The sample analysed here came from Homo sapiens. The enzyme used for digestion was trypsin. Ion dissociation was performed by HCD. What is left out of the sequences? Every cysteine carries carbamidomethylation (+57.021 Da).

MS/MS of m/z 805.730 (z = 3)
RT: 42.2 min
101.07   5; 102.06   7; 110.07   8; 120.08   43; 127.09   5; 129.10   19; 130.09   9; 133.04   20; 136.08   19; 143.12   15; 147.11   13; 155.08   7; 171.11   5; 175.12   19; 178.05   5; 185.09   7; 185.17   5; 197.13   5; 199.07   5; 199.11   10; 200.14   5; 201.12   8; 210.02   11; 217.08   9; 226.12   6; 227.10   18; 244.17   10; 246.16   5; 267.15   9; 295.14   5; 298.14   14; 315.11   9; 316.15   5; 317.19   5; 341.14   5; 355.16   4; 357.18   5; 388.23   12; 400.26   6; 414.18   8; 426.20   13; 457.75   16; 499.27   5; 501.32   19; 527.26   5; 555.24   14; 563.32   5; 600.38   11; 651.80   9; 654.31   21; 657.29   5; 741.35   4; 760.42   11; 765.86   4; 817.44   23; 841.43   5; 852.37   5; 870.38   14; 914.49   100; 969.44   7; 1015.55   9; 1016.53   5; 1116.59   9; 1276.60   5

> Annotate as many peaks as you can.
y(1) +R (175.12), y(2) +A (246.16), y(3) +A (317.19), y(4) +A (388.23), y(5) +I (501.32), y(6) +V (600.38), y(7) +C (760.42), y(8) +G (817.44), y(9) +P (914.49), y(9)(2+) (457.75), y(10) +T (1015.55), y(11) +T (1116.59), b(2) +GI (171.11), y(10)-H2O(2+) (499.27), a(2) (143.12), int(PEA) (298.14), int(PGC) (315.11), int(EVS) (316.15), int(QEV) (357.18), int(PGCV) (414.18), int(PEAQ) (426.20), int(PGCVI) (527.26), int(PEAQE) (555.24), int(PEAQEV) (654.31), imm. Q (101.07), imm. E (102.06), imm. C(cam) (133.04)

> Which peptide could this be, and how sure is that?
GIPEAQEVSEVCTTPGCVIAAAR, confident, 99%

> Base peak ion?
At m/z 914.49: y(9), corresponding to the last 9 residues (PGCVIAAAR), charge 1+.